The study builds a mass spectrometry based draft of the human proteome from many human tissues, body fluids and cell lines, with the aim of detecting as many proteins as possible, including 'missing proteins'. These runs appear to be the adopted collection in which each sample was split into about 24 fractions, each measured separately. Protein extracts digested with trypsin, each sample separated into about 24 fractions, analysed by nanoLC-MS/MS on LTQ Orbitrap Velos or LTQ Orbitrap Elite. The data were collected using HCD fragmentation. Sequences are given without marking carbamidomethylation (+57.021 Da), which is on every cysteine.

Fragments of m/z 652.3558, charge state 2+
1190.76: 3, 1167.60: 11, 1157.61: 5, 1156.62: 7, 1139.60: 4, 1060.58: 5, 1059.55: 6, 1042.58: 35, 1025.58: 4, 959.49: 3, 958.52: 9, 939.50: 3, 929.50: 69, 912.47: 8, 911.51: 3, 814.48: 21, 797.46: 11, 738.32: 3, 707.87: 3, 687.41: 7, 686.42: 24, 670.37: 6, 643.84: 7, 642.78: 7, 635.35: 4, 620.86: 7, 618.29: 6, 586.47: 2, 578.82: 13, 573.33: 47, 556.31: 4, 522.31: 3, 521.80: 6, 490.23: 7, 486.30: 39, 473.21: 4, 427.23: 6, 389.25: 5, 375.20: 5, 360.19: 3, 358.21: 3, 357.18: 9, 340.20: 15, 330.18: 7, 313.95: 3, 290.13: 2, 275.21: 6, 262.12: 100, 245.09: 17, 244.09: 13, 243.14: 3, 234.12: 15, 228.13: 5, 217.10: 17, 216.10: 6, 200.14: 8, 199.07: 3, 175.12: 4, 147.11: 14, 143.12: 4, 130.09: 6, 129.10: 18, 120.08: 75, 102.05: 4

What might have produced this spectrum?
FNIDQISPNKK
Assignment confidence: 0.99

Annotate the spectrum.
y1 at 147.11, y2 at 275.21, y3 at 389.25, y4 at 486.30, y5 at 573.33, y6 at 686.42, y7 at 814.48, y8 at 929.50, y9 at 1042.58, y9++ at 521.80, y10 at 1156.62, y10++ at 578.82, b2 at 262.12, b3 at 375.20, b4 at 490.23, b5 at 618.29, y1-H2O at 129.10, y1-NH3 at 130.09, y5-NH3 at 556.31, y8-NH3 at 912.47, b2-NH3 at 245.09, a2 at 234.12, p-NH3++ at 643.84, internal NI-CO at 200.14, internal DQ-CO at 216.10, internal NI at 228.13, internal NK at 243.14, internal DQ at 244.09, internal PNK at 340.20, internal IDQ at 357.18, internal SPNK at 427.23, imm(F) at 120.08

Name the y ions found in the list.
y1, y2, y3, y4, y5, y6, y7, y8, y9 and y10.

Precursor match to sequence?
By calculation the m/z is 652.3539, which means an error of +2.9 ppm.

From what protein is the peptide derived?
Caspase-4 (CASP4, P49662), residues 77 to 87.

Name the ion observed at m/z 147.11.
m/z 147.11 is labelled y1, which refers to the last residue (K), charge 1+.